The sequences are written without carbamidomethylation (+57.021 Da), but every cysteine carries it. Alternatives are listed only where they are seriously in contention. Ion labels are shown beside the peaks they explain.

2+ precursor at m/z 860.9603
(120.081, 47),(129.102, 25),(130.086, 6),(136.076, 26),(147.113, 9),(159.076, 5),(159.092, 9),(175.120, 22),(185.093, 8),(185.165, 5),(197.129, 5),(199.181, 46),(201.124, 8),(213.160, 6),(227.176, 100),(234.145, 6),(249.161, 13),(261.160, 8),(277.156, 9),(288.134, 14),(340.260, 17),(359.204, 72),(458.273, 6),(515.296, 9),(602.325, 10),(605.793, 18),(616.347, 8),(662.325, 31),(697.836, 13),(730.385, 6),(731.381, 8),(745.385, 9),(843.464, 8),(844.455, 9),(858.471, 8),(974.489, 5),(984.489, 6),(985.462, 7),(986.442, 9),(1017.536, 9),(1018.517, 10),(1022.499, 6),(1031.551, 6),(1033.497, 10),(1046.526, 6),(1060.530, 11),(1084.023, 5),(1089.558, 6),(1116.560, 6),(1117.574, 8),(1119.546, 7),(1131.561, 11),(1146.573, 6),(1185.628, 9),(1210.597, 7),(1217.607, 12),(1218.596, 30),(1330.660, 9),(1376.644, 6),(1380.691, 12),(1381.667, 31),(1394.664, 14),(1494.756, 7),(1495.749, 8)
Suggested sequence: no reliable match

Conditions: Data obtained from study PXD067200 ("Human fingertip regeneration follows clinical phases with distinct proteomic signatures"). The sample was prepared from Homo sapiens. Conditions of this sample: material: wound fluid; clinical group: fingertip amputation wound; treatment: silicone finger cap. The proteins underwent trypsin digestion. Note that the instrument was Q Exactive HF.